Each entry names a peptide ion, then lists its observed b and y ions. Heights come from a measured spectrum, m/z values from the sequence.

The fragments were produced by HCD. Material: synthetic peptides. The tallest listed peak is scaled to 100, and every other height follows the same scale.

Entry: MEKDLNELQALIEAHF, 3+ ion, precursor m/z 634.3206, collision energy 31
1. 261.090[16] b2
2. 303.145[64] y2
3. 308.658[3] y5(2+)
4. 365.200[5] y6(2+)
5. 374.182[36] y3
6. 430.695[39] b7(2+)
7. 487.237[26] b8(2+)
8. 503.225[55] y4
9. 504.212[20] b4
10. 521.290[3] y9(2+)
11. 551.266[16] b9(2+)
12. 586.784[17] b10(2+)
13. 616.309[88] y5
14. 617.296[36] b5
15. 729.393[57] y6
16. 731.339[11] b6
17. 800.430[100] y7
18. 860.382[69] b7
19. 928.489[45] y8
20. 973.466[27] b8
21. 1041.573[8] y9
22. 1101.525[6] b9
23. 1172.562[10] b10
24. 1285.646[4] b11

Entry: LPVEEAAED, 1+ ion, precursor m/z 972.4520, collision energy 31
1. 211.144[58] b2
2. 310.213[40] b3
3. 334.124[11] y3
4. 405.162[7] y4
5. 439.255[90] b4
6. 568.298[100] b5
7. 639.335[89] b6
8. 663.247[6] y6
9. 710.372[54] b7
10. 839.415[30] b8
11. 859.368[20] y8

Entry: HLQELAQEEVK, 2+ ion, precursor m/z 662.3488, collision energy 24
1. 147.113[14] y1
2. 246.181[23] y2
3. 251.150[100] b2
4. 375.224[5] y3
5. 379.209[10] b3
6. 410.719[2] b7(2+)
7. 475.241[7] b8(2+)
8. 504.266[6] y4
9. 508.251[10] b4
10. 539.762[7] b9(2+)
11. 589.296[1] b10(2+)
12. 593.819[8] y10(2+)
13. 621.336[12] b5
14. 632.325[6] y5
15. 692.373[10] b6
16. 703.362[14] y6
17. 816.446[11] y7
18. 820.431[8] b7
19. 945.489[19] y8
20. 949.474[9] b8
21. 1073.547[77] y9
22. 1078.516[25] b9
23. 1177.585[12] b10
24. 1186.631[19] y10

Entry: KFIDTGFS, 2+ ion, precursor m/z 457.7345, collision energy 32
1. 106.050[100] y1
2. 253.118[20] y2
3. 276.171[8] b2
4. 389.255[16] b3
5. 504.282[14] b4
6. 605.329[6] b5
7. 662.351[64] b6
8. 809.419[17] b7

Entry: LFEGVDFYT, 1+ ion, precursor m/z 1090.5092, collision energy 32
1. 261.160[100] b2
2. 390.202[30] b3
3. 447.224[50] b4
4. 546.292[16] b5
5. 661.319[39] b6
6. 808.388[12] b7
7. 971.451[2] b8

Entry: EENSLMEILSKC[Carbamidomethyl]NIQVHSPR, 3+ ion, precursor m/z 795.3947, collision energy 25
1. 259.092[11] b2
2. 359.204[11] y3
3. 460.167[6] b4
4. 496.263[11] y4
5. 573.251[6] b5
6. 595.331[11] y5
7. 619.825[11] y10(2+)
8. 663.341[28] y11(2+)
9. 719.883[28] y12(2+)
10. 723.390[22] y6
11. 776.425[28] y13(2+)
12. 840.946[44] y14(2+)
13. 906.466[100] y15(2+)
14. 963.008[33] y16(2+)
15. 1006.524[22] y17(2+)
16. 1063.546[56] y18(2+)

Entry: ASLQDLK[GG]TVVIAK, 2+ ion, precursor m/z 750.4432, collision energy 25
1. 147.113[26] y1
2. 159.076[5] b2
3. 218.150[70] y2
4. 272.160[11] b3
5. 331.234[56] y3
6. 400.219[22] b4
7. 430.302[36] y4
8. 515.246[24] b5
9. 529.371[19] y5
10. 585.330[6] b10(2+)
11. 614.867[48] y10(2+)
12. 628.330[19] b6
13. 630.419[48] y6
14. 641.872[4] b11(2+)
15. 671.409[89] y11(2+)
16. 714.925[36] y12(2+)
17. 870.468[22] b7
18. 872.556[56] y7
19. 971.516[7] b8
20. 985.640[35] y8
21. 1070.584[14] b9
22. 1100.667[100] y9
23. 1169.652[27] b10
24. 1228.726[32] y10
25. 1282.737[28] b11
26. 1353.774[10] b12

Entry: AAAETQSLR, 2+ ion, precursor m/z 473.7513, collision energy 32
1. 143.081[63] b2
2. 175.119[18] y1
3. 214.119[19] b3
4. 288.203[5] y2
5. 302.674[5] y5(2+)
6. 343.161[3] b4
7. 375.235[22] y3
8. 503.294[29] y4
9. 604.341[100] y5
10. 733.384[61] y6
11. 804.421[93] y7
12. 875.458[7] y8

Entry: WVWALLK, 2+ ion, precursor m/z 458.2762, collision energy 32
1. 147.113[36] y1
2. 260.197[47] y2
3. 286.155[17] b2
4. 373.281[30] y3
5. 444.318[40] y4
6. 543.271[3] b4
7. 630.397[100] y5
8. 729.466[42] y6
9. 769.440[1] b6